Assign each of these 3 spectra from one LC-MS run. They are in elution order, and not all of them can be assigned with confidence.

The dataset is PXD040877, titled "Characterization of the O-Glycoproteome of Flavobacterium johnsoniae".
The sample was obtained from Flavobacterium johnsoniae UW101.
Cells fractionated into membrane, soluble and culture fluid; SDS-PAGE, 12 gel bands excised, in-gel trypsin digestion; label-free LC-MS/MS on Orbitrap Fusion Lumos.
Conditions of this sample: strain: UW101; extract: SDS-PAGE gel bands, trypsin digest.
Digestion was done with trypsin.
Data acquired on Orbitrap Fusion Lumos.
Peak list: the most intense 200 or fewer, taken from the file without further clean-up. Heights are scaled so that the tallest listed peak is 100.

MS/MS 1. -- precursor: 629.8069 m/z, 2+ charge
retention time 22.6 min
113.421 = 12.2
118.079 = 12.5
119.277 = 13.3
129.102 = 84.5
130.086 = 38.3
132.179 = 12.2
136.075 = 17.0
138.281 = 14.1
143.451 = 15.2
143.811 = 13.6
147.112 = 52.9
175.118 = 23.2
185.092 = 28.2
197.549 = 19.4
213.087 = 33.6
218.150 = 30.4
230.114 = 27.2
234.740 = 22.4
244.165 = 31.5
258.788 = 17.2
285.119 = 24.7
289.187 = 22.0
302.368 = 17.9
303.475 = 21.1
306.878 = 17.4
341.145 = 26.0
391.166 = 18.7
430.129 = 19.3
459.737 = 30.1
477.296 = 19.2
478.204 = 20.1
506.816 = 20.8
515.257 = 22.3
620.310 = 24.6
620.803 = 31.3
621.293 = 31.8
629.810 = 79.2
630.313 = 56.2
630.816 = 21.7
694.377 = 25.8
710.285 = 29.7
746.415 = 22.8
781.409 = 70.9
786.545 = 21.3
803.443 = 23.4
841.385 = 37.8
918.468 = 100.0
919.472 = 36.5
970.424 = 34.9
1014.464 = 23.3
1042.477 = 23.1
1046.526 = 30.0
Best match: (+26)-DAQHSYIEAAK
Assignment confidence: probable, 90%
Calculated monoisotopic mass: 1257.5990 Da
Protein: Heat shock protein Hsp90 (Fjoh_0260, A5FND0)
Matched peaks:
mz,ion
129.10,y1-H2O+
130.09,y1-NH3+
136.08,imm. Y
147.11,y1+
185.09,a2+
213.09,b2+
218.15,y2+
289.19,y3+
341.15,b3+
459.74,y8++
478.20,b4+
515.26,y9-NH3++
620.80,precursor-H2O++
621.29,precursor-NH3++
629.81,precursor++
630.31,precursor++ isotope
630.82,precursor++ 2nd isotope
694.38,y6+
710.29,b6-H2O+
781.41,y7+
841.39,b7+
918.47,y8+
919.47,y8+ isotope
970.42,b8+
1046.53,y9+

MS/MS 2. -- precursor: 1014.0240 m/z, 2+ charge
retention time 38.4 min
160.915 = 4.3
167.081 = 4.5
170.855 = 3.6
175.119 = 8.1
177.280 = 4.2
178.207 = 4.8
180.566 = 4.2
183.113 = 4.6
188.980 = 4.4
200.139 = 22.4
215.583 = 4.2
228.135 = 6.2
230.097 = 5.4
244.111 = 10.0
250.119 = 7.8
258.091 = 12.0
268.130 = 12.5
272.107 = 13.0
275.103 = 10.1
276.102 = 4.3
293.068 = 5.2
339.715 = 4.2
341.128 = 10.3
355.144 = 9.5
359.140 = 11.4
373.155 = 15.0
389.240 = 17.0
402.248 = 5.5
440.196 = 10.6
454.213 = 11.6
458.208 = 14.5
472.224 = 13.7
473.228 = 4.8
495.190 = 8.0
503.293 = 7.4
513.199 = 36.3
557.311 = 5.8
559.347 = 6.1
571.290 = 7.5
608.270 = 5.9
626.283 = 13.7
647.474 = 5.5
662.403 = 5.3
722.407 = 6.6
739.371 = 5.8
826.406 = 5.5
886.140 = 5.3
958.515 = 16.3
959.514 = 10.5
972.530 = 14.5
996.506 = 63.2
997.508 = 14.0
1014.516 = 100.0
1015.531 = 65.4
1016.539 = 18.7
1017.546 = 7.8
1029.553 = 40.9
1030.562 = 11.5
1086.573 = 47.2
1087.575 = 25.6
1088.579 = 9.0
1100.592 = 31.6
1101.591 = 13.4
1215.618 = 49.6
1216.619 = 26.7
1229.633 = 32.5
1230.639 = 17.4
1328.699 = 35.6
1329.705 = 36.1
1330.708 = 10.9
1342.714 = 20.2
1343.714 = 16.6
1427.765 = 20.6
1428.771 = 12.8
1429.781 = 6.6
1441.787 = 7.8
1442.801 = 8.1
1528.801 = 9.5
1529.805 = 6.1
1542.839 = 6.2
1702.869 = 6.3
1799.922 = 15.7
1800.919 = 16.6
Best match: NIPC(cam)TVIEAGPC(pam)VVTQVR
Assignment confidence: likely, 70%
Matched peaks:
mz,ion
175.12,y1+
200.14,a2+
228.14,b2+
341.13,internal-PC(cam)T-H2O
359.14,internal-PC(cam)T
402.25,y3+
458.21,internal-PC(cam)TV
472.22,internal-IPC(cam)T
473.23,internal-IPC(cam)T isotope
503.29,y4+
571.29,internal-PC(cam)TVI
972.53,y8+
1029.55,y9+
1030.56,y9+ isotope
1100.59,y10+
1101.59,y10+ isotope
1229.63,y11+
1230.64,y11+ isotope
1342.71,y12+
1343.71,y12+ isotope
1441.79,y13+
1442.80,y13+ isotope
1542.84,y14+
1702.87,y15+
1799.92,y16+
1800.92,y16+ isotope

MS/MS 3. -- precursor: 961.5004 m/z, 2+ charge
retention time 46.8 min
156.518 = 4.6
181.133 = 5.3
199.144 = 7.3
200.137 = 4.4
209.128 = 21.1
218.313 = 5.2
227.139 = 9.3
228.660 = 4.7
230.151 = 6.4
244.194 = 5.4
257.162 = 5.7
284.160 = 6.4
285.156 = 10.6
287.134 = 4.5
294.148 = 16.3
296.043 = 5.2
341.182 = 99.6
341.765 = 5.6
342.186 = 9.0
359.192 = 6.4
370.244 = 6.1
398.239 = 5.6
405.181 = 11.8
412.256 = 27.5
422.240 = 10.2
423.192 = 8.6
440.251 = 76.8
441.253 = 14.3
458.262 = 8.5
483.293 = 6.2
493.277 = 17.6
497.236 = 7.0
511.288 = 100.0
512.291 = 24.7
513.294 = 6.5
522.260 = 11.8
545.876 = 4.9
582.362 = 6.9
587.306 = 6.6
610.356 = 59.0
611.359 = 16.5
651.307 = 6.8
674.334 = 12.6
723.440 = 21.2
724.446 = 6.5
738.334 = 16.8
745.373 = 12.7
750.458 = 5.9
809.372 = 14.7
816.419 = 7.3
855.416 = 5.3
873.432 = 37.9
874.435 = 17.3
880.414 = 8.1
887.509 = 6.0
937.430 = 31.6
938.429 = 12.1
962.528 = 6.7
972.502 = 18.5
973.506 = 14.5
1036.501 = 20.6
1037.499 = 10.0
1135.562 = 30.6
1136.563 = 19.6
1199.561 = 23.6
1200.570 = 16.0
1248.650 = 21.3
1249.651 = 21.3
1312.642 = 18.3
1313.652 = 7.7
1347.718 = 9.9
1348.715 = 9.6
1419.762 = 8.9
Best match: (ac)-LAGGVAVLYVGAASEVEM(ox)K
Assignment confidence: probable, 90%
Calculated monoisotopic mass: 1920.9867 Da
Protein: Chaperonin GroEL (groEL, A5FIV1)
Matched peaks:
mz,ion
199.14,a2+
209.13,b2-H2O+
227.14,b2+
230.15,y2-CH4SO+
284.16,b3+
285.16,internal-AGGV
287.13,internal-GAAS
294.15,y2+
341.18,b4+
342.19,b4+ isotope
359.19,y3-CH4SO+
405.18,y3-H2O+
412.26,a5+
422.24,b5-H2O+
423.19,y3+
440.25,b5+
441.25,b5+ isotope
458.26,y4-CH4SO+
483.29,a6+
493.28,b6-H2O+
511.29,b6+
512.29,b6+ isotope
513.29,b6+ 2nd isotope
522.26,y4+
582.36,a7+
587.31,y5-CH4SO+
610.36,b7+
611.36,b7+ isotope
651.31,y5+
674.33,y6-CH4SO+
723.44,b8+
724.45,b8+ isotope
738.33,y6+
745.37,y7-CH4SO+
809.37,y7+
873.43,y9-CH4SO+
874.44,y9-CH4SO+ isotope
880.41,y8+
937.43,y9+
938.43,y9+ isotope
972.50,y10-CH4SO+
973.51,y10-CH4SO+ isotope
1036.50,y10+
1037.50,y10+ isotope
1135.56,y11-CH4SO+
1136.56,y11-CH4SO+ isotope
1199.56,y11+
1200.57,y11+ isotope
1248.65,y12-CH4SO+
1249.65,y12-CH4SO+ isotope
1312.64,y12+
1313.65,y12+ isotope
1347.72,y13-CH4SO+
1348.72,y13-CH4SO+ isotope